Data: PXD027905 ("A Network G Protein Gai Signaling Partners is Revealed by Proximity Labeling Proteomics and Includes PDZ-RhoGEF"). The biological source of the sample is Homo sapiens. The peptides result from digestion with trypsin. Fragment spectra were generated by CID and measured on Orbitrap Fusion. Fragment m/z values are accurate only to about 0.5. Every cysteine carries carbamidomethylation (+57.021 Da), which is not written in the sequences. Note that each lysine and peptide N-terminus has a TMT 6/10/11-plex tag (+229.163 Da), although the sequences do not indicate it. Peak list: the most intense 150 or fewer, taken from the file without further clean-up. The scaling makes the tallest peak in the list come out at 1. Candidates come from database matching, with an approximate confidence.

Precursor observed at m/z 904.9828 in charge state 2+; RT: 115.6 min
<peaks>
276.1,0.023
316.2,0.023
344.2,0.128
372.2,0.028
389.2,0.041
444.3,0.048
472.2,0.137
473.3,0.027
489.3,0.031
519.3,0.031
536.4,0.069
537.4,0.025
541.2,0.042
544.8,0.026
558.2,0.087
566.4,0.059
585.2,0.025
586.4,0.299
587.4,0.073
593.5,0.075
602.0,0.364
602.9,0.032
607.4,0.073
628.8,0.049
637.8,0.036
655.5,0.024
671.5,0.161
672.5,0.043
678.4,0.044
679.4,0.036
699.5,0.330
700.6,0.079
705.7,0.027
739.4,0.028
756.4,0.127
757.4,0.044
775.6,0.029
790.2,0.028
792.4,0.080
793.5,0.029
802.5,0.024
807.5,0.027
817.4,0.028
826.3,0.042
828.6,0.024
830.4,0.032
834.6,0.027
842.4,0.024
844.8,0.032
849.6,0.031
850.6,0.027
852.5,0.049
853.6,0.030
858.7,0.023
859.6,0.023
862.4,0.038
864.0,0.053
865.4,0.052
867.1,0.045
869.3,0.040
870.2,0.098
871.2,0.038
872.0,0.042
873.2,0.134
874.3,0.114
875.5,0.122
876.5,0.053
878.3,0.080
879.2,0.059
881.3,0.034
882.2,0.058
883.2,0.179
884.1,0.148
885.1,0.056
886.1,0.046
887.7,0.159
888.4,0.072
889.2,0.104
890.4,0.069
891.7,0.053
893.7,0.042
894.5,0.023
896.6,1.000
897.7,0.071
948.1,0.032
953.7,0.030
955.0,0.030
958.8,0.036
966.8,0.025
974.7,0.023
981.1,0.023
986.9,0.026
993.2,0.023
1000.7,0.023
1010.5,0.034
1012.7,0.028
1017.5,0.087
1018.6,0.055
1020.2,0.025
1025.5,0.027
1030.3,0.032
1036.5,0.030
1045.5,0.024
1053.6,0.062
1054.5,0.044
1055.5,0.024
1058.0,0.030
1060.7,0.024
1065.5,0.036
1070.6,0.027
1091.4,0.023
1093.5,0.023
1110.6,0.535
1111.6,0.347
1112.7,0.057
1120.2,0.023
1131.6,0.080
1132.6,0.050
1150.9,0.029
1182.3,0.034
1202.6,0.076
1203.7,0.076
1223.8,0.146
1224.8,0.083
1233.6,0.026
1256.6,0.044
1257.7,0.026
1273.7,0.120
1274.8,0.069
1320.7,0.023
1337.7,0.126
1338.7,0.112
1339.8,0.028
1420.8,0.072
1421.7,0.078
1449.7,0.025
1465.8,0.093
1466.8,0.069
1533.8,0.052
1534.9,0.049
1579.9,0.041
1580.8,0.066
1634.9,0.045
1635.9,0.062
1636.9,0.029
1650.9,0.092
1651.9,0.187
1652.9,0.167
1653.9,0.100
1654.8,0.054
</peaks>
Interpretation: NQNIGFNNAAFITR, near certain
Modified residues: only the fixed ones | Molecular formula: C77[13C]4H126N23[15N]O23 | Calculated monoisotopic mass: 1807.9532 Da | Explained intensity: 43% | Bonds covered: 12 of 13 | Protein: GDP-Man:Man(3)GlcNAc(2)-PP-Dol alpha-1,2-mannosyltransferase (ALG11, Q2TAA5) | Location: 212-225 | Protein's organism: Homo sapiens | Neutral mass: 1807.951 Da | Order taken from the database: F6-N7
Fragment annotation: 276.1 y2, 389.2 y3, 536.4 y4, 607.4 y5, 678.4 y6, 792.4 y7, 1053.6 y9, 1110.6 y10, 1223.8 y11, 1337.7 y12, 1465.8 y13, 344.2 b1, 472.2 b2, 586.4 b3, 699.5 b4, 756.4 b5, 1017.5 b7, 1131.6 b8, 1202.6 b9, 1273.7 b10, 1420.8 b11, 1533.8 b12, 1634.9 b13, 372.2 y3-NH3, 519.3 y4-NH3, 1036.5 y9-NH3, 1093.5 y10-NH3, 1320.7 y12-NH3, 739.4 b5-NH3, 316.2 a1, 444.3 a2, 558.2 a3, 671.5 a4, 875.5 a6, 473.3 b2+i, 537.4 y4+i, 587.4 b3+i, 700.6 b4+i, 757.4 b5+i, 793.5 y7+i, 1018.6 b7+i, 1054.5 y9+i, 1111.6 y10+i, 1132.6 b8+i, 1224.8 y11+i, 1274.8 b10+i, 1338.7 y12+i, 1421.7 b11+i, 1466.8 y13+i, 1534.9 b12+i